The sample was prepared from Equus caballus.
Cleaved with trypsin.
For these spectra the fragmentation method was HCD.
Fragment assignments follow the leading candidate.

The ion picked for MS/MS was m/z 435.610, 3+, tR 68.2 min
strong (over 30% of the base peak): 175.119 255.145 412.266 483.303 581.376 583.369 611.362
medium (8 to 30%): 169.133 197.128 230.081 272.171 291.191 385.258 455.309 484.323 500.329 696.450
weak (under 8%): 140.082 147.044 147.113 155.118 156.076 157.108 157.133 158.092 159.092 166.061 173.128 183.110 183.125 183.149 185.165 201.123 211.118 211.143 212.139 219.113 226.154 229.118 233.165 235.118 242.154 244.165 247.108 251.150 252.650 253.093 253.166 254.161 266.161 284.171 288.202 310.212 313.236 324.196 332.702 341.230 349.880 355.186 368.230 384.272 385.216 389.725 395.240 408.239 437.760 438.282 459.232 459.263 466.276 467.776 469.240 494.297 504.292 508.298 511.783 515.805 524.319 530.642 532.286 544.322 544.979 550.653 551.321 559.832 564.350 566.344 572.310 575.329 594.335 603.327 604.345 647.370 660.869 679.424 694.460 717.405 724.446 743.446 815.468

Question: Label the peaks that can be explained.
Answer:
581.376  y5
611.362  b6
483.303  b5
175.119  y1
583.369  a6
412.266  b4
255.145  y2-NH3
484.323  y4
169.133  int PV-CO
197.128  int PV
696.450  a7
455.309  a5
385.258  y3
272.171  y2
291.191  y5^2+
384.272  a4
694.460  y6
158.092  y1-NH3
157.108  y1-H2O
368.230  y3-NH3
310.212  int LPV
341.230  b3
594.335  b6-NH3
724.446  b7
395.240  b4-NH3
211.118  b2-NH3
313.236  a3
242.154  b5^2+
566.344  y11-NH3^2+
466.276  b5-NH3
211.143  int LP
564.350  y5-NH3
183.149  int LP-CO
254.161  y2-H2O

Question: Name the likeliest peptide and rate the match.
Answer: RALAAQLPVLPR
Probability: 0.99

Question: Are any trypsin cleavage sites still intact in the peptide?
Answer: No cut occurred after R1, so the count is 1.